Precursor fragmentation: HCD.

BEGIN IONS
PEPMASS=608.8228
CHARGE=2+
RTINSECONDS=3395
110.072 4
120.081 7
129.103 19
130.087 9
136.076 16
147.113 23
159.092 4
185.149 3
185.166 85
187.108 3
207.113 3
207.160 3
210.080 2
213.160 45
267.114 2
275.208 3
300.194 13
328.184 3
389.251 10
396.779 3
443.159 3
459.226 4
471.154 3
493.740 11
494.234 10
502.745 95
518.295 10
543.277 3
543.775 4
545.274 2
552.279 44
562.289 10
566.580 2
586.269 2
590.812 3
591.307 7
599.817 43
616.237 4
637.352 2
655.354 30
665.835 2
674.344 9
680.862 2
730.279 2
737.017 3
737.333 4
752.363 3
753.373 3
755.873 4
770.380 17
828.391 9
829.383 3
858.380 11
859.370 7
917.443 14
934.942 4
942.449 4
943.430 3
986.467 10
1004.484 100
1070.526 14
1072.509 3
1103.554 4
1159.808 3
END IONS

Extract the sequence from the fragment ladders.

The precursor at m/z 608.8228, charge 2+, has a neutral mass of 1215.631 Da.

y ladder from the C-terminus, baseline water + proton = 19.018:
y1 147.113: +128.095 = K
y2 275.208: +128.095 = K
y3 389.251: +114.043 = N
y4 518.295: +129.044 = E
y5 655.354: +137.059 = H
y6 770.380: +115.026 = D
y7 917.443: +147.063 = F
y8 1004.484: +87.041 = S
y9 1103.554: +99.070 = V
Going from the last y ion to the whole peptide (MH+): 113.08 = L/I

Take a proton (1.007) as the start and read the b series from the N-terminus:
b2 213.160: +212.153 = a gap that fits L/I + V (order open)
b3 300.194: +87.034 = S
b5 562.289: +262.095 = a gap that fits D + F, or M + M (order open)
b7 828.391: +266.102 = a gap that fits E + H (order open)
b9 1070.526: +242.135 = a gap that fits E + L/I, or K + N (order open)
Last b -> MH+ - H2O (whole peptide): 128.10 = K

The matched peptide reads LVSFDHENKK and has a calculated mass of 1215.625 Da. These steps cannot tell L from I.

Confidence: confident, 99%
Fragment assignments: 147.113 y1, 275.208 y2, 389.251 y3, 518.295 y4, 655.354 y5, 328.184 y5^2, 770.380 y6, 917.443 y7, 459.226 y7^2, 1004.484 y8, 502.745 y8^2, 1103.554 y9, 552.279 y9^2, 213.160 b2, 300.194 b3, 562.289 b5, 828.391 b7, 1070.526 b9, 129.103 y1-H2O, 130.087 y1-NH3, 986.467 y8-H2O, 493.740 y8-H2O^2, 494.234 y8-NH3^2, 543.277 y9-H2O^2, 185.166 a2, 599.817 precursor-H2O^2, 187.108 int. VS, 110.072 imm. H, 120.081 imm. F